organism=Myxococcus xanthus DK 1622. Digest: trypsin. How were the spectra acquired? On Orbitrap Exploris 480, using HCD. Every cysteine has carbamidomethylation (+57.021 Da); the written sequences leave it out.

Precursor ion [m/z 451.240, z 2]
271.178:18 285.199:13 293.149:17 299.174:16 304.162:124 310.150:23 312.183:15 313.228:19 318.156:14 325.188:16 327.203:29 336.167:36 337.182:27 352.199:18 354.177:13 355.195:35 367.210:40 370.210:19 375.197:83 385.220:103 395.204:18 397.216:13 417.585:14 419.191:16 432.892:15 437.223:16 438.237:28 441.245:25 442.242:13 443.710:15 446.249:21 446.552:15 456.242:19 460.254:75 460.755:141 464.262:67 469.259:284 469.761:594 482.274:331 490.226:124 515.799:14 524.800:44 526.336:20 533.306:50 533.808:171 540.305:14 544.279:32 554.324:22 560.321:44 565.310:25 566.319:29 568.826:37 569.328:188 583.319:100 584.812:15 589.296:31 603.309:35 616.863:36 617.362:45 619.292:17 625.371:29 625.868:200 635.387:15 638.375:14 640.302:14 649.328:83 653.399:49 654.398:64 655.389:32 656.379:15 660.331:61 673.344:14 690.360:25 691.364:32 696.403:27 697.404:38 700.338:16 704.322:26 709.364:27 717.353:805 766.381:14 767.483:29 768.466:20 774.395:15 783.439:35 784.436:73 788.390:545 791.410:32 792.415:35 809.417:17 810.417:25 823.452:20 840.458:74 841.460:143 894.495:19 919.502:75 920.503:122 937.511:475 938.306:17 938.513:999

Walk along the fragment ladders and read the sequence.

The uncharged mass of the precursor at m/z 451.240 (2+) is 900.465 Da.

y series from the C-terminal end, starting value H2O + H+ (19.018):
y? 375.197: +356.179 = a stretch that the mass alone does not identify
y? 490.226: +115.029 = D
y? 603.309: +113.083 = L/I
y? 660.331: +57.022 = G
y? 717.353: +57.022 = G
y? 788.390: +71.037 = A
Subtract the last y ion from the whole peptide (MH+): 113.08 = L/I

So far the sequence reads LAGGLD<gap 356.179>, with masses in place of the unread parts. L is written for L/I.

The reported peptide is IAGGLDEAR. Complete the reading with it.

- EAR: calculated 356.181, observed 356.179
Its calculated mass is 900.466 Da, and the precursor gives 900.465.

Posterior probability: 0.98
Assignments:
m/z 375.197: y(3) +EAR
m/z 490.226: y(4) +D
m/z 603.309: y(5) +L
m/z 660.331: y(6) +G
m/z 717.353: y(7) +G
m/z 788.390: y(8) +A
m/z 299.174: b(4)
m/z 271.178: a(4)